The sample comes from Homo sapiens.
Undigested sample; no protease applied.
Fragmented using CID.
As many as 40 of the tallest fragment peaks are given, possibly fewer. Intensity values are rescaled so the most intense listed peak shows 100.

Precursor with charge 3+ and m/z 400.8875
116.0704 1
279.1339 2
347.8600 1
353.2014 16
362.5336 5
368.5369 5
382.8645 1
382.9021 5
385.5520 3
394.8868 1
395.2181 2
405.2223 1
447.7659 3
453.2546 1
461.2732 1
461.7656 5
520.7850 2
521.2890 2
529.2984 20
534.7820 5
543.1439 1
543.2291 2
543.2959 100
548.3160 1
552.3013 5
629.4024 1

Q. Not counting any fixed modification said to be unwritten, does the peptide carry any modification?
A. Yes: cyclisation to pyroglutamate on the N-terminus.

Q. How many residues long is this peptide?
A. It has 9 residues.

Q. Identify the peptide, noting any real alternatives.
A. (pyro)-QQRKERLYP
Match confidence: almost certain, 98%

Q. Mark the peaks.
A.
116.0704 y1+
279.1339 y2+
394.8868 precursor-H2O+++
395.2181 precursor-H2O+++ M+1
405.2223 b6++
453.2546 b7-NH3++
461.7656 b7++
534.7820 b8-NH3++
543.2959 b8++
548.3160 y4+

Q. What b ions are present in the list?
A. b6, b7 and b8.

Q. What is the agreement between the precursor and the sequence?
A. Theoretical m/z = 400.8876, thus error = -0.4 ppm.

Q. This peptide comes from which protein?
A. Large ribosomal subunit protein uL29 (RPL35, P42766), residues 107 to 115.